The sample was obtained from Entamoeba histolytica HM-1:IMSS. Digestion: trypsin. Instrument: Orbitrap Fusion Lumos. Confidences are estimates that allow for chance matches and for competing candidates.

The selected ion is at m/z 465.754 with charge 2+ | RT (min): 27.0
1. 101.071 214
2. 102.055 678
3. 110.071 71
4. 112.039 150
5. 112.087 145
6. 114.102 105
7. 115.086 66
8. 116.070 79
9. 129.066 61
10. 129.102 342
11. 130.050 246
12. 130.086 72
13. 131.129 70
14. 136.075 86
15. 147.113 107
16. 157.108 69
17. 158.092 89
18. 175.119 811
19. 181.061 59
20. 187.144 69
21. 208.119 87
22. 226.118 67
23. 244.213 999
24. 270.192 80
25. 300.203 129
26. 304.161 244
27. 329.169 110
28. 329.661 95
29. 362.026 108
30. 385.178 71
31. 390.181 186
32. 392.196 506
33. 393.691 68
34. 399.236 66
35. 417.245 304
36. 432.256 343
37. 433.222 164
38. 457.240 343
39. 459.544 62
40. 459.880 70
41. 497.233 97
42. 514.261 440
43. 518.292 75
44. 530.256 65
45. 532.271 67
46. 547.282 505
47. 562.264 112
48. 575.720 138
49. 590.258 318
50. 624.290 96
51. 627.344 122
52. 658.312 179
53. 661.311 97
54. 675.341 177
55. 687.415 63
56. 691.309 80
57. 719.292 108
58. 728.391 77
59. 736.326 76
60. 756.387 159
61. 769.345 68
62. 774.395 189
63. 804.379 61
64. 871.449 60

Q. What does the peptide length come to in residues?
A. The peptide is 7 residues long.

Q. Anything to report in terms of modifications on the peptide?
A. Modifications to report: none.

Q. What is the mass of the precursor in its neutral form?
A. 929.493 Da, which is the difference m/z − 1.00728 multiplied by 2.

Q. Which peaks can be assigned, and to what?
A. {"imm. E": 102.055, "imm. R-NH3": 112.087, "y1-H2O": 157.108, "y1-NH3": 158.092, "y1": 175.119, "b2": 270.192, "y2": 304.161, "b3": 399.236, "y3": 417.245, "p-NH3(2+)": 457.240, "b4-NH3": 497.233, "b4": 514.261, "y4": 532.271, "b5": 627.344, "y5": 661.311, "a6": 728.391, "b6": 756.387, "y6": 774.395}

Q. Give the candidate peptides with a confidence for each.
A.
  RIEDIER (99%)

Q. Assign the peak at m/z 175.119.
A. The peak at m/z 175.119 is assigned to y1, which represents the last residue (R), charge 1+.

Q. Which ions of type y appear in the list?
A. y1, y2, y3, y4, y5 and y6.

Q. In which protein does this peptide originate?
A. Axoneme-associated protein mst101 (EHI_110740, C4LUC1), residues 41 to 47; number of other genes with the same peptide: 1.

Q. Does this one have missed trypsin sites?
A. It contains 1, located after R1.